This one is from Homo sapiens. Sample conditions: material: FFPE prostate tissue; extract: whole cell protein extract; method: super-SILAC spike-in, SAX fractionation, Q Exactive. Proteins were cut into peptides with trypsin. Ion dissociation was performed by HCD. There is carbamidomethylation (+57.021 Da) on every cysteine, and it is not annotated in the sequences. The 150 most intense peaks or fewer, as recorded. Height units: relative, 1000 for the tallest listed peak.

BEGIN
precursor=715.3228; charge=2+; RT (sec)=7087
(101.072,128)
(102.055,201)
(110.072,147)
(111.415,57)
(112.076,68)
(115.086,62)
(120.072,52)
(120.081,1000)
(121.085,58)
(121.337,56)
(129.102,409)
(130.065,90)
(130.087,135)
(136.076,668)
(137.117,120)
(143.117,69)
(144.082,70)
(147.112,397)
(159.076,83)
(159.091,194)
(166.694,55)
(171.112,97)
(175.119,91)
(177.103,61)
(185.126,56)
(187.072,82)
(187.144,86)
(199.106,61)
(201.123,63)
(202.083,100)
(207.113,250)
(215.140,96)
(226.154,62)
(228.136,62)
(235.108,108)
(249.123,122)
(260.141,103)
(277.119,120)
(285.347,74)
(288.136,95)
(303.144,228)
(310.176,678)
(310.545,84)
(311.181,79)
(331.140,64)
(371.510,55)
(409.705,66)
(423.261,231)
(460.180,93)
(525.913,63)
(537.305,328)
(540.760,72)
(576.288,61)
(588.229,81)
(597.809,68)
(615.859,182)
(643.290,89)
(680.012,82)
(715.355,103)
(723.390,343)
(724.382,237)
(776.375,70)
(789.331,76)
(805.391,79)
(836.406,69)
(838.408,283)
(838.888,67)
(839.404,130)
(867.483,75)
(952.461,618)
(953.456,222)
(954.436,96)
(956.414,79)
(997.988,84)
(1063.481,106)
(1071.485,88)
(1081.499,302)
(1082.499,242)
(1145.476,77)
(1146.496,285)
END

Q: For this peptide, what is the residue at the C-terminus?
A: Lysine, i.e. K.

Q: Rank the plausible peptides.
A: GGSFENN(+0.98)WNIYK (95%)

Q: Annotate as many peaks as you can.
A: 147.112 (y1), 310.176 (y2), 423.261 (y3), 537.305 (y4), 723.390 (y5), 838.408 (y6), 952.461 (y7), 1081.499 (y8), 202.083 (b3), 129.102 (y1-H2O), 130.087 (y1-NH3), 1063.481 (y8-H2O), 331.140 (b4-H2O), 460.180 (b5-H2O), 207.113 (internal-SF-CO), 228.136 (internal-NI), 235.108 (internal-SF), 249.123 (internal-FE-CO), 277.119 (internal-FE), 102.055 (immonium E), 120.081 (immonium F), 136.076 (immonium Y), 159.091 (immonium W), 121.085 (immonium F isotope), 311.181 (y2 isotope), 839.404 (y6 isotope), 953.456 (y7 isotope), 1082.499 (y8 isotope)

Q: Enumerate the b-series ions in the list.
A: b3.

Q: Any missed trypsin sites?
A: No missed cleavages.